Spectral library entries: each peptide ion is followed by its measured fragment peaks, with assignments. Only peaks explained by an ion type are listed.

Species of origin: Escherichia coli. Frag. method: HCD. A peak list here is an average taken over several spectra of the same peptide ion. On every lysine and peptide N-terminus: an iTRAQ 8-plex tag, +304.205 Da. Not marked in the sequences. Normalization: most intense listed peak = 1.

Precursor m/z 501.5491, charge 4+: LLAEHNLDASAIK
110.072,0.532 = imm H; 131.082,0.024 = internal AS-CO; 141.066,0.024 = internal AS-H2O; 159.077,0.026 = internal AS
200.140,0.050 = internal NL-CO; 228.135,0.050 = internal NL; 252.110,0.061 = internal HN; 267.109,0.030 = internal EH
282.704,0.053 = y2++; 305.210,0.112 = intact tag; 390.300,0.036 = a1+; 418.295,0.283 = b1+
434.763,0.299 = b5++; 451.316,1.000 = y1+; 480.222,0.045 = internal HNLD; 482.779,0.026 = b6-H2O++
491.785,0.590 = b6++; 531.380,0.123 = b2+; 548.328,0.150 = b7++; 564.401,0.150 = y2+
596.835,0.036 = b8-H2O++; 597.329,0.088 = b8-NH3++; 602.417,0.109 = b3+; 605.841,0.504 = b8++
635.439,0.028 = y3+; 641.360,0.108 = b9++; 675.871,0.215 = b10-H2O++; 684.875,0.038 = b10++
703.467,0.029 = a4+; 731.460,0.299 = b4+; 868.518,0.059 = b5+
ID confidence: 0.99

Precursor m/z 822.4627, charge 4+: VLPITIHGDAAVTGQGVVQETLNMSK
101.072,0.441 = imm Q; 102.056,0.292 = imm E; 104.054,0.209 = imm M; 110.073,0.754 = imm H
258.111,0.201 = internal DAA; 305.212,0.470 = intact tag; 404.282,0.601 = b1+; 451.319,1.000 = y1+
517.367,0.452 = b2+; 538.353,0.654 = y2+; 625.878,0.225 = b9++; 669.394,0.290 = y3+
696.917,0.815 = b11++; 746.452,0.586 = b12++; 783.439,0.491 = y4+; 787.968,0.178 = b13-H2O++
796.973,0.176 = b13++; 889.514,0.201 = b15++; 896.523,0.195 = y5+; 918.027,0.623 = b16++
997.566,0.175 = y6+
ID confidence: 0.99